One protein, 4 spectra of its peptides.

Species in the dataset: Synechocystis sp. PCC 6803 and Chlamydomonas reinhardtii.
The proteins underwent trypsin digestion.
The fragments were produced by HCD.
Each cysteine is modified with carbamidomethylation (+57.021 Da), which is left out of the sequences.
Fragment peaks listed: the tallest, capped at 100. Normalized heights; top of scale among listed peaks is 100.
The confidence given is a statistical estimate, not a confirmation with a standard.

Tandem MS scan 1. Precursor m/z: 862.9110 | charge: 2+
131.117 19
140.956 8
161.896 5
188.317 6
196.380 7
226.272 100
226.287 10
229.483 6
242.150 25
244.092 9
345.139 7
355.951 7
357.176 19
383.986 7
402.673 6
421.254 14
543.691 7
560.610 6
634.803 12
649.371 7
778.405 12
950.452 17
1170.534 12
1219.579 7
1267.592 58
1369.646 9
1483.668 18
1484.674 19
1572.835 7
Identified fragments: y3 at 421.254 | y5 at 649.371 | y6 at 778.405 | y8 at 950.452 | y10 at 1170.534 | y11 at 1267.592 | y13 at 1483.668 | b2 at 242.150 | b3 at 357.176 | int QD at 244.092 | int QDT at 345.139 | y13 13C at 1484.674
First choice: IQDTPGYGDELDVFR
ID confidence: 99%

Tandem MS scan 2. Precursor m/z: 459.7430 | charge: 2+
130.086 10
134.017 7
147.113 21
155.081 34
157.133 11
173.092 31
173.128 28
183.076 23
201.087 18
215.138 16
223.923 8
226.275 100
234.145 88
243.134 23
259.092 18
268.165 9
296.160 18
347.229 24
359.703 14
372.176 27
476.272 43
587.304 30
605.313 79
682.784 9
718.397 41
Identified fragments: y1 at 147.113 | y2 at 234.145 | y3 at 347.229 | y4 at 476.272 | y5 at 605.313 | y6 at 718.397 | y6++ at 359.703 | b2 at 201.087 | y1-NH3 at 130.086 | y5-H2O at 587.304 | b2-H2O at 183.076 | b3-H2O at 296.160 | a2 at 173.092 | int LE-CO at 215.138 | int LE at 243.134 | int EE at 259.092 | int LEE at 372.176
First choice: EALEEISK
ID confidence: 99%

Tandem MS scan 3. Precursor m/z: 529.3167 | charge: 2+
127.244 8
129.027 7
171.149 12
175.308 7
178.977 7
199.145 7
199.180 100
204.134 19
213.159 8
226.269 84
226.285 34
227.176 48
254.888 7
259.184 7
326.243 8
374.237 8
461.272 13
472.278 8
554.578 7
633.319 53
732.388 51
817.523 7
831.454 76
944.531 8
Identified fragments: y2 at 204.134 | y4 at 374.237 | y5 at 461.272 | y7 at 633.319 | y8 at 732.388 | y9 at 831.454 | y10 at 944.531 | b2 at 227.176 | b3 at 326.243 | a2 at 199.180 | int VV-CO at 171.149 | int VV at 199.145 | int IV at 213.159
First choice: LIVVGDSGLGK
ID confidence: 99%

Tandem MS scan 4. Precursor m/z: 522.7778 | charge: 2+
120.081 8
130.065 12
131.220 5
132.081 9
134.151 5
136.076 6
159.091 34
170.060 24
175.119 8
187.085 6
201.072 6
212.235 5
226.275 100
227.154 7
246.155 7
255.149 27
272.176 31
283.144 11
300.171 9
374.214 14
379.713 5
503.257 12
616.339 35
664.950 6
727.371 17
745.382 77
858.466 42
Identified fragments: y1 at 175.119 | y2 at 246.155 | y3 at 374.214 | y4 at 503.257 | y5 at 616.339 | y6 at 745.382 | y7 at 858.466 | b2 at 300.171 | y6-H2O at 727.371 | a2 at 272.176 | immonium W at 159.091
First choice: WLELEQAR
ID confidence: 99%

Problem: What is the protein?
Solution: Uncharacterized protein (CHLRE_12g556250v5, A8IYS5, Chlamydomonas reinhardtii).

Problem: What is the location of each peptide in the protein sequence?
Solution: LIVVGDSGLGK (113-123), IQDTPGYGDELDVFR (177-191), WLELEQAR (207-214), EALEEISK (371-378).

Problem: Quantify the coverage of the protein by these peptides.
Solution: The coverage comes to 42 of 481 residues, or 9%.